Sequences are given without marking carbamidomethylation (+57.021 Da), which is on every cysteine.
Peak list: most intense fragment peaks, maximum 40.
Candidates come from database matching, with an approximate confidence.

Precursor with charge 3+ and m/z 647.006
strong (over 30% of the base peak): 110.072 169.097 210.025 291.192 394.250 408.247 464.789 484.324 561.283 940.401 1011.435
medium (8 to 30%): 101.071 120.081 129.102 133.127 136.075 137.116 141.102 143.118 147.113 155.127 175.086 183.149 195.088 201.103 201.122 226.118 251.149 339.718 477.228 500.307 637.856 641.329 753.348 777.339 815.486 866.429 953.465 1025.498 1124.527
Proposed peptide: RITIPPHLAYGENGTGDK - near certain
PTMs: none; Molecular formula: C85H135N25O27; Bonds covered: 9 of 17; Protein match: Peptidyl-prolyl cis-trans isomerase FKBP10 (FKBP10, Q96AY3); Protein's organism: Homo sapiens; Neutral mass: 1937.996 Da
Annotation: y1+ +K at 147.113, y5+ at 477.228, y8+ +GEN at 777.339, y9+ +Y at 940.401, y10+ +A at 1011.435, y11+ +L at 1124.527, b4+ at 484.324, b5++ +P at 291.192, b6++ +P at 339.718, b7+ +H at 815.486, b7++ at 408.247, b8++ +L at 464.789, b9++ +A at 500.307, y1-H2O+ at 129.102, parent-NH3+++ at 641.329, int. HL at 251.149, immonium H at 110.072, immonium Y at 136.075

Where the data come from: Material from Homo sapiens was analysed. The digestion used trypsin. Fragmentation method: HCD.